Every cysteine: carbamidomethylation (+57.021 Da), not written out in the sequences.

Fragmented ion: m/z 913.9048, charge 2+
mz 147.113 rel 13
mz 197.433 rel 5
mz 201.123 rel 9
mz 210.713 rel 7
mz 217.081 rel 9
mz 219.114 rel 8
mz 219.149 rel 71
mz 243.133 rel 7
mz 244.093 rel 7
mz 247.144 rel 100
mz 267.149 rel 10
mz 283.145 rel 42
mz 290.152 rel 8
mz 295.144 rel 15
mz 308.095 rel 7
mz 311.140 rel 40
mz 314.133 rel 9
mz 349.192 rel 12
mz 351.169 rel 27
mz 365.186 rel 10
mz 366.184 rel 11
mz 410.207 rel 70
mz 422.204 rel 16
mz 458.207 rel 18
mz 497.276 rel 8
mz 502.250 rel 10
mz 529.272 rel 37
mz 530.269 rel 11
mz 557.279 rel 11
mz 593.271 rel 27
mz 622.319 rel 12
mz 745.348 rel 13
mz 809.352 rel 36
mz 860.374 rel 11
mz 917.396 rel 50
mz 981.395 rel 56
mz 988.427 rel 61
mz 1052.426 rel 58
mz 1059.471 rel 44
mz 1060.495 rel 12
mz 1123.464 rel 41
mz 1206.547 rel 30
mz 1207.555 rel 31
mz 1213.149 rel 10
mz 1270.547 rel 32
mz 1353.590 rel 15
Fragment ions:
m/z 147.11: y1 +K
m/z 351.17: y3 +GM[Oxidation]
m/z 422.20: y4 +A
m/z 593.27: y6 +GN
m/z 809.35: y8 +SE
m/z 981.40: y10 +GD
m/z 1052.43: y11 +A
m/z 1123.46: y12 +A
m/z 1270.55: y13 +F
m/z 247.14: b2 +FV
m/z 410.21: b3 +Y
m/z 557.28: b4 +F
m/z 529.27: y6-CH4SO
m/z 745.35: y8-CH4SO
m/z 860.37: y9-CH4SO
m/z 917.40: y10-CH4SO
m/z 988.43: y11-CH4SO
m/z 1059.47: y12-CH4SO
m/z 219.15: a2
m/z 217.08: internal-SE
m/z 219.11: internal-FA
m/z 244.09: internal-AGD
m/z 267.15: internal-FF-CO
m/z 283.15: internal-YF-CO
m/z 290.15: internal-FAA
m/z 295.14: internal-FF
m/z 311.14: internal-YF
m/z 366.18: internal-FFA
m/z 458.21: internal-YFF
Top candidate: FVYFFAAGDSEGNAGM[Oxidation]K
Confidence: 0.99
PTMs: oxidation on M16; Elemental formula: C83H115N19O26S; Theoretical neutral mass: 1825.7981 Da; Precursor mass error: -1.7 ppm; Bonds covered: 11 of 16; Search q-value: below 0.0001; Protein match: Pyruvate, phosphate dikinase (ppdK, Q6MNT6); Precursor neutral mass: 1825.795 Da; Residues the ladder does not order: F1-V2, G8-D9, S10-E11, G12-N13, G15-M16

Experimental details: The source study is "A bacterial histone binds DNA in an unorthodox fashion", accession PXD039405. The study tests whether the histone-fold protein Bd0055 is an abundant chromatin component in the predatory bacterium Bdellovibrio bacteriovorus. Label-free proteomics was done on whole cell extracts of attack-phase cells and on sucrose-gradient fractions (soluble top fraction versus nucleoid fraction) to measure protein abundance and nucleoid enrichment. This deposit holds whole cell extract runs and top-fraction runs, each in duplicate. The sample: organism: Bdellovibrio bacteriovorus; material: cells; extract: whole cell extract; method: Q Exactive, HCD, 120 min gradient. Protease used: trypsin. Fragmentation | HCD.